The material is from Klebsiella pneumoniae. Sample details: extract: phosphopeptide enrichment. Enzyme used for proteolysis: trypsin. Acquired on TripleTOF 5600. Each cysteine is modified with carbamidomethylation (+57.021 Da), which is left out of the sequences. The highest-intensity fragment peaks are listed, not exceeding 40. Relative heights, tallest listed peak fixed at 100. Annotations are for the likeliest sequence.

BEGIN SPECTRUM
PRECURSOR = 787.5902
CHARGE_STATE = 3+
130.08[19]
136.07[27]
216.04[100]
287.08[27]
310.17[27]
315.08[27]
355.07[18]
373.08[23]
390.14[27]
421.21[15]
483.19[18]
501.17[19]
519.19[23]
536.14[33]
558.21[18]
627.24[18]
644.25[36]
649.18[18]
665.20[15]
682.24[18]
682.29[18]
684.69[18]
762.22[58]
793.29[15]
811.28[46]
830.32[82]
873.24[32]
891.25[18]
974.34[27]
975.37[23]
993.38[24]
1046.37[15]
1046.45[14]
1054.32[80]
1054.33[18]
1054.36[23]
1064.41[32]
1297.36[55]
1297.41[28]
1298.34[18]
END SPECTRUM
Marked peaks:
m/z 390.14: y2
m/z 519.19: y3
m/z 762.22: y4
m/z 891.25: y5
m/z 1054.32: y6
m/z 1297.36: y7
m/z 649.18: y7++
m/z 684.69: y8++
m/z 644.25: b5
m/z 830.32: b7
m/z 993.38: b8
m/z 1064.41: b9
m/z 501.17: y3-H2O
m/z 873.24: y5-H2O
m/z 975.37: b8-H2O
m/z 287.08: internal AY(ph)-CO
m/z 315.08: internal AY(ph)
m/z 355.07: internal EY(ph)-H2O
m/z 373.08: internal EY(ph)
m/z 536.14: internal Y(ph)YE
ID: ASNKY(ph)GEYAY(ph)YEY(ph)EY(ph)K, 80%; ASNKY(ph)GEYAY(ph)Y(ph)EYEY(ph)K, 10%
Localization is not certain.